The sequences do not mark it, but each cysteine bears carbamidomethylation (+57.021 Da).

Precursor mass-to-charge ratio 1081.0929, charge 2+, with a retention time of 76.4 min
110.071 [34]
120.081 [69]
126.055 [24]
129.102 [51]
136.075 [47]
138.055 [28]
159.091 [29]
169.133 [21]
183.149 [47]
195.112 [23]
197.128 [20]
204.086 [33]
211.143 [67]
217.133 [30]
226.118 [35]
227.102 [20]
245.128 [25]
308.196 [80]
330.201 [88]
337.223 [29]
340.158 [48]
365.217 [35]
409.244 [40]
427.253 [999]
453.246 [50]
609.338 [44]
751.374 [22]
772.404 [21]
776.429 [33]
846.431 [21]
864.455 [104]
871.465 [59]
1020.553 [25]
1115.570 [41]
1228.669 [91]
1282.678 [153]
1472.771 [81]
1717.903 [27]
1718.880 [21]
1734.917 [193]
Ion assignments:
ion	m/z
y3 +PLT	330.201
y4 +P	427.253
b8	871.465
b12	1282.678
b16	1734.917
y4-18	409.244
b2-18	245.128
b16-17	1717.903
internal PI-28	183.149
internal PP	195.112
internal PI	211.143
internal PQ	226.118
internal PIP	308.196
internal PQN	340.158
internal PGPI	365.217
internal LPQN	453.246
internal PFPGPI	609.338
imm. F	120.081
imm. Y	136.075
Shortlist: {"VYPFPGPIPNSLPQNIPPLT": "60%"}
Neutral mass: 2160.171 Da

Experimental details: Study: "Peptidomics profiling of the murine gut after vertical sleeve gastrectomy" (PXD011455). This sample is of Mus musculus origin. Recorded for this sample: extract: 80% acetonitrile supernatant, HLB solid phase extraction, reduced and alkylated peptides. Data were acquired on peptides that had not been treated with a protease. The instrument in this experiment was Q Exactive.